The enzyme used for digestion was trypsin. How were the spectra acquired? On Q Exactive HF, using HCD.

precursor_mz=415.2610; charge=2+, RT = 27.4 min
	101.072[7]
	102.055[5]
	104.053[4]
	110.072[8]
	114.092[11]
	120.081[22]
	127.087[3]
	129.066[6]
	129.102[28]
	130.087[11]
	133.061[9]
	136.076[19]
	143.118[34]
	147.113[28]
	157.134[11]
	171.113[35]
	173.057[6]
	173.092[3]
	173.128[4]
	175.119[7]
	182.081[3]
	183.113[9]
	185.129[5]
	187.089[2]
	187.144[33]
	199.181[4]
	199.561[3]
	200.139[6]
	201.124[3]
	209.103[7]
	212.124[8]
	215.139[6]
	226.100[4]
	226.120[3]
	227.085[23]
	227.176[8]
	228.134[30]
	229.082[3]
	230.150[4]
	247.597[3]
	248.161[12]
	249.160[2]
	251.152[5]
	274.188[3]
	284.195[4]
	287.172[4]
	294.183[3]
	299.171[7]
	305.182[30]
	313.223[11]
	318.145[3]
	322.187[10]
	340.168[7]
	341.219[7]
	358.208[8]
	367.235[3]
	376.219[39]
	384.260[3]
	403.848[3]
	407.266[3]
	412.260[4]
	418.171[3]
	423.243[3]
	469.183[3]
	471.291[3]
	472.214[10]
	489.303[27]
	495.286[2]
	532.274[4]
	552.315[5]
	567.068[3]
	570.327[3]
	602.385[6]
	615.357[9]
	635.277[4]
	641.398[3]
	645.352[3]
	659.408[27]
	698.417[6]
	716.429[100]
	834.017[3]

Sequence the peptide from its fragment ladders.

Precursor (2+) at m/z 415.2610: neutral mass 828.507 Da.

From the C-terminus, the y series, with water plus one proton (19.018) as its origin:
y1 147.113: +128.095 = K
y2 248.161: +101.048 = T
y3 305.182: +57.021 = G
y4 376.219: +71.037 = A
y5 489.303: +113.084 = L/I
y6 602.385: +113.082 = L/I
y7 659.408: +57.023 = G
y8 716.429: +57.021 = G
Last y ion to whole peptide (MH+): 113.09 = L/I

Starting from a proton (1.007), the b series reads from the N-terminus:
b2 171.113: +170.106 = a gap that fits A + V, or G + L/I (order open)
b3 228.134: +57.021 = G
b4 341.219: +113.085 = L/I

It matches LGGLLAGTK, which is 828.507 Da by calculation. The ladders do not distinguish L from I.

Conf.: confident, 99%
Peak identities:
internal AG-CO: 101.07
internal AG: 129.07
y1-H2O: 129.10
y1-NH3: 130.09
a2: 143.12
y1: 147.11
internal LA-CO: 157.13
b2: 171.11
internal LA: 185.13
internal LL-CO: 199.18
a3: 200.14
internal LL: 227.18
b3: 228.13
y2-H2O: 230.15
y2: 248.16
internal GLL: 284.20
y3-H2O: 287.17
y3: 305.18
a4: 313.22
b4: 341.22
y4-H2O: 358.21
y4: 376.22
y5-H2O: 471.29
y5: 489.30
y6: 602.39
y7-H2O: 641.40
y7: 659.41
y8-H2O: 698.42
y8: 716.43